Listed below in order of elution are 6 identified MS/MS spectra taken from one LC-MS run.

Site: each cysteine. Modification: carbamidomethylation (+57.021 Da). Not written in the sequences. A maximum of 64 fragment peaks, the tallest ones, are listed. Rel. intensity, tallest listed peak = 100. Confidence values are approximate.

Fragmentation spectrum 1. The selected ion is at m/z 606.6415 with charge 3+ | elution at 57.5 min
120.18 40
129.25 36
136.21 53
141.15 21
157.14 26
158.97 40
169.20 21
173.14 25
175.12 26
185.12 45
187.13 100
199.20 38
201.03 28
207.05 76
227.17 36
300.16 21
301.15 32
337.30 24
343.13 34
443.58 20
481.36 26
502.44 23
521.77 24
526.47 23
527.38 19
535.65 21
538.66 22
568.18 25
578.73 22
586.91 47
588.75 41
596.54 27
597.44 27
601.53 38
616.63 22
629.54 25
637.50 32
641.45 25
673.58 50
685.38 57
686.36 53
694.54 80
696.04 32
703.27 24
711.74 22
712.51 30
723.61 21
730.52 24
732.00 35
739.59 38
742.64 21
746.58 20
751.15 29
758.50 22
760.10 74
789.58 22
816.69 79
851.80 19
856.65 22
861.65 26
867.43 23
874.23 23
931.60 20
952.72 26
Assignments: 158.97: a2, 187.13: b2, 201.03: y2-NH3, 300.16: b3, 586.91: y10++, 637.50: y11++, 694.54: y12++, 760.10: y13++, 816.69: y14++, 874.23: y15++, 931.60: y8
Possible identities: {"ADLMNTIQEDVNKQAK": 0.99}
Explained intensity: 26%

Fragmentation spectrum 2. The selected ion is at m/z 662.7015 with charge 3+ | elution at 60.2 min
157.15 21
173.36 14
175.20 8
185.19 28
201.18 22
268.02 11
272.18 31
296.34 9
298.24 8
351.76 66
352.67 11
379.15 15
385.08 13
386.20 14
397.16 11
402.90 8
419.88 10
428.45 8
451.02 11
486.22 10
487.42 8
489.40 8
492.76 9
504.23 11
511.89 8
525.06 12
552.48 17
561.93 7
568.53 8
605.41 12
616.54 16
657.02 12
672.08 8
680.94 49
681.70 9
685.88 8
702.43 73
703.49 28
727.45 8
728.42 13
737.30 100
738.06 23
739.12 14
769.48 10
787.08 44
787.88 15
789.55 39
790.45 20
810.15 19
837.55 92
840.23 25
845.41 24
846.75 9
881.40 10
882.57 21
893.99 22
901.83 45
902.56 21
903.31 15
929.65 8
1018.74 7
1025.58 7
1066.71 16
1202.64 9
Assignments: 157.15: a2 or y1-H2O, 175.20: y1, 185.19: b2, 298.24: b3, 351.76: y6++, 504.23: y4, 605.41: y5, 657.02: p-H2O+++, 702.43: y6, 703.49: y6 M+1, 769.48: b7, 789.55: y7, 790.45: y7 M+1, 882.57: b8, 901.83: y16++, 902.56: y8
Possible identities: {"ALLAERDITTLSPTTVER": 0.99}
Explained intensity: 33%

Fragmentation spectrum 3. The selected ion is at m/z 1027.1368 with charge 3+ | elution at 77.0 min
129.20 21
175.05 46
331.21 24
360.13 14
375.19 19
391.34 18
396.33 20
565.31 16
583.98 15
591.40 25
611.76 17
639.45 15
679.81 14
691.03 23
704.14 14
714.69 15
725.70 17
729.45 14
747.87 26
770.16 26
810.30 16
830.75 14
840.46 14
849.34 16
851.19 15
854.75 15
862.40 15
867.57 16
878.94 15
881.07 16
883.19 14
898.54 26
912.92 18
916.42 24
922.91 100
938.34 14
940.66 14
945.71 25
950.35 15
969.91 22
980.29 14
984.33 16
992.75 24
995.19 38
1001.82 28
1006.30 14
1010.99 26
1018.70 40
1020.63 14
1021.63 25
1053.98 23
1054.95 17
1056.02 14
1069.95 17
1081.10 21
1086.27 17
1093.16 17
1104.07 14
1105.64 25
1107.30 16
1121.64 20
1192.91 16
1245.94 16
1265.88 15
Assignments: 175.05: y1, 331.21: y3, 391.34: b3, 591.40: y5, 704.14: b6 or y6, 851.19: b18++, 1081.10: y22++
Possible identities: {"TCELEAAGSPVGLGVDGSASNDSSNLMEGVR": 0.90}
Explained intensity: 13%

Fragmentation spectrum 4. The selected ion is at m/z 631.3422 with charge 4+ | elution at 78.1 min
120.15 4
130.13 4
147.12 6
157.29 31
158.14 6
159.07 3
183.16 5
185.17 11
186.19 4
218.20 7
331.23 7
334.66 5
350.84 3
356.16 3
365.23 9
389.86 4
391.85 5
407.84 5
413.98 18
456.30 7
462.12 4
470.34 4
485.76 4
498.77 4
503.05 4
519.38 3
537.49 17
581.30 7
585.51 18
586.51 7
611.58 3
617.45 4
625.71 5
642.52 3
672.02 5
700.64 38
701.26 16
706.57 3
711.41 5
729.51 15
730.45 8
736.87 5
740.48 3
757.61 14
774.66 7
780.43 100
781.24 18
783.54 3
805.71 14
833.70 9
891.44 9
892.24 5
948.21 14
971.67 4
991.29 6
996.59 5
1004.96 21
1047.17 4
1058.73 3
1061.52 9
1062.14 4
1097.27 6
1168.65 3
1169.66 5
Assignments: 120.15: Imm-F, 130.13: y1-NH3, 147.12: y1, 157.29: a2, 185.17: b2, 218.20: y2, 331.23: y3, 537.49: y15+++, 672.02: y12++, 700.64: y13++, 780.43: y22+++, 805.71: y15++, 833.70: y7, 1169.66: y22++
Possible identities: {"AIPMRADTGPIGGDLSHEFIILAK": 0.90}
Explained intensity: 43%; Protein match: Proline--tRNA ligase (proS, A9W1L5); Protein positions: 192-215

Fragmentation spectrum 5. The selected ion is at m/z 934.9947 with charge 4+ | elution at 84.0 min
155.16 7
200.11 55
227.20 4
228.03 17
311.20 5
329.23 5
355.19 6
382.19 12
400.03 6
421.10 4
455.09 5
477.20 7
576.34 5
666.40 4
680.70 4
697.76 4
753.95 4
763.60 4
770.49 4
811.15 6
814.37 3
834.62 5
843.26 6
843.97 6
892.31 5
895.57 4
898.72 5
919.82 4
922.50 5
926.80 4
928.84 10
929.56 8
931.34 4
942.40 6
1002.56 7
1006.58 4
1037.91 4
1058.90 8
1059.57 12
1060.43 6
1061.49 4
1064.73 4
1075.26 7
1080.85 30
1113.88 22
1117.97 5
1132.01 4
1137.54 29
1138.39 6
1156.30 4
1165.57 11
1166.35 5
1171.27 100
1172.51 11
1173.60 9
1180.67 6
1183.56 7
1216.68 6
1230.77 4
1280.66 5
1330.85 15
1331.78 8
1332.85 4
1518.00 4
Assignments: 200.11: a2, 228.03: b2, 311.20: b3-H2O, 329.23: b3, 382.19: b4-H2O, 477.20: y4, 576.34: y5, 811.15: b16++, 928.84: y17++, 1058.90: y19++, 1064.73: b11, 1280.66: y23++, 1330.85: y12, 1331.78: y12 M+1
Possible identities: {"NITAVGARPLAITDNLNFGNPEKPEVMGQLVGCLK": 0.90}
Explained intensity: 28%; Protein match: Phosphoribosylformylglycinamidine synthase subunit PurL (purL, A0AAX3WEU2); Protein positions: 480-514

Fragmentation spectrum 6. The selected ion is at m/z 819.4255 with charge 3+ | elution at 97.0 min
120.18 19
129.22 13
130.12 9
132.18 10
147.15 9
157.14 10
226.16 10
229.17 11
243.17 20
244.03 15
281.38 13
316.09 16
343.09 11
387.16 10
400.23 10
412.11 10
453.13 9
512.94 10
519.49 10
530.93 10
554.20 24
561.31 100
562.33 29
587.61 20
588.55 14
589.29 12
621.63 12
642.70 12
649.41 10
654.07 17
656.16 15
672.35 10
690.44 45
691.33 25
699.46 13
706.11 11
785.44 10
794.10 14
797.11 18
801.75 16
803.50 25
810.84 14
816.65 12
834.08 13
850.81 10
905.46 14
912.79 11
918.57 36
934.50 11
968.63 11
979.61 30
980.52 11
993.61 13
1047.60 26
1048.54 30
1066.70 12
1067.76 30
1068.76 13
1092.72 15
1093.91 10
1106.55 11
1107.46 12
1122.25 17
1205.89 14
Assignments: 120.18: Imm-F, 157.14: y1-H2O, 229.17: y2-NH3, 281.38: y5++, 561.31: y5, 562.33: y5 M+1, 656.16: b13++, 690.44: y6, 691.33: y6 M+1, 803.50: y7, 918.57: y8, 968.63: b9, 1047.60: y9, 1067.76: b10, 1068.76: b10 M+1
Possible identities: {"FGLPVHFIGVGEGVEDLEPFAAR": 0.90}
Explained intensity: 38%; Protein match: Signal recognition particle receptor FtsY (ftsY, A0AAX3W9C2); Protein positions: 454-476

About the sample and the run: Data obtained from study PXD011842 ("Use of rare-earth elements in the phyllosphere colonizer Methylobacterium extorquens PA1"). The analysed material came from Methylorubrum extorquens PA1. Digestion was done with trypsin. Peptides were fragmented with HCD and the spectra were recorded on Orbitrap Fusion. MS2 resolution: low (0.5 m/z tolerance).